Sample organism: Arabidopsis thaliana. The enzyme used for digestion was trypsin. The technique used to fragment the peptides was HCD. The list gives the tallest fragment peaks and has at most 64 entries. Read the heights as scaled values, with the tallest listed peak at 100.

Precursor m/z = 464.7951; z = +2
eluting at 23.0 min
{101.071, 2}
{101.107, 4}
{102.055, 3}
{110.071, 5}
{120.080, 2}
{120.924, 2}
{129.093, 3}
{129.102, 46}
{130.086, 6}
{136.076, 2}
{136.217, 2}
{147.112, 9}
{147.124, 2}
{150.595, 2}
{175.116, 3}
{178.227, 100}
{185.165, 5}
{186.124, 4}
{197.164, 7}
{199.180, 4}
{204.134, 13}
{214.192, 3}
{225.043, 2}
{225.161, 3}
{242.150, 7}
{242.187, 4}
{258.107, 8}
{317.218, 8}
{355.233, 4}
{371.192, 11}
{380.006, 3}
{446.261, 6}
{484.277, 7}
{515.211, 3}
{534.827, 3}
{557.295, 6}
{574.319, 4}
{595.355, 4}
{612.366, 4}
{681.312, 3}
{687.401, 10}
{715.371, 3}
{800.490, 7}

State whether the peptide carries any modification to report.
The answer is no.

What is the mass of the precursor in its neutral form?
The value is 927.576 Da, the product of (m/z − 1.00728) and 2.

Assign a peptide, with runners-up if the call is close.
KLIQEIGK - very strong, 99%

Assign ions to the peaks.
y1 (147.11); y2 (204.13); y3 (317.22); y4 (446.26); y5 (574.32); y6 (687.40); y7 (800.49); b2 (242.19); b5 (612.37); y1-H2O (129.10); y1-NH3 (130.09); y2-H2O (186.12); y5-NH3 (557.30); b2-NH3 (225.16); a1 (101.11); a2 (214.19); internal LIQ (355.23); internal IQE (371.19); internal LIQE (484.28); imm(Q) (101.07); imm(E) (102.06)

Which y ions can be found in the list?
y1, y2, y3, y4, y5, y6 and y7.

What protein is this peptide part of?
DNA-directed RNA polymerase I subunit 2 (NRPA2, F4I366), residues 1115 to 1122; it is shared, with other genes numbering 1.